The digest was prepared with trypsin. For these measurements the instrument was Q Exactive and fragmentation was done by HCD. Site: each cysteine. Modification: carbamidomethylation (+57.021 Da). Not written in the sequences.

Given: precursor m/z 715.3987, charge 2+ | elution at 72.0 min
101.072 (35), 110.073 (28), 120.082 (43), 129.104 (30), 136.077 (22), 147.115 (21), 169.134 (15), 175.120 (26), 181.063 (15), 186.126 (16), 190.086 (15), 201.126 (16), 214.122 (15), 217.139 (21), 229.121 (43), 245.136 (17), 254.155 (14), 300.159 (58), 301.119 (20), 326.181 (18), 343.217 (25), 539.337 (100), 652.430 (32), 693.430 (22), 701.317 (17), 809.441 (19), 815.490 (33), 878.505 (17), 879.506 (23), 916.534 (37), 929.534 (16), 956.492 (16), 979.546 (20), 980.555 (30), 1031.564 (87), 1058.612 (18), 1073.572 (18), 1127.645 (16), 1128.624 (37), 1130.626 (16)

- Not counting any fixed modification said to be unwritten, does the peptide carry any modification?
  No modifications to list.

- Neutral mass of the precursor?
  Taking the proton mass 1.00728 off the m/z and then multiplying by 2 gives 1428.783 Da.

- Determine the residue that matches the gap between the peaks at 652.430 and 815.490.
  Measured gap 163.060 versus residue mass 163.063: a match to tyrosine (Y).

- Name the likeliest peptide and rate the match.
  LDAVDTYIPVPAR - very high, 99%

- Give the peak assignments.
  175.120 = y1, 343.217 = y3, 539.337 = y5, 652.430 = y6, 815.490 = y7, 916.534 = y8, 1031.564 = y9, 1130.626 = y10, 229.121 = b2, 300.159 = b3, 326.181 = y3-NH3, 201.126 = a2, 136.077 = Imm-Y

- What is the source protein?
  Elongation factor Tu, mitochondrial (TUFM, P49411), residues 243 to 255.

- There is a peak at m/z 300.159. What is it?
  The m/z 300.159 peak is b3, meaning the first 3 residues (LDA), charge 1+.

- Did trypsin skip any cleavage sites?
  There are none.

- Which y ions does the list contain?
  y1, y3, y5, y6, y7, y8, y9 and y10.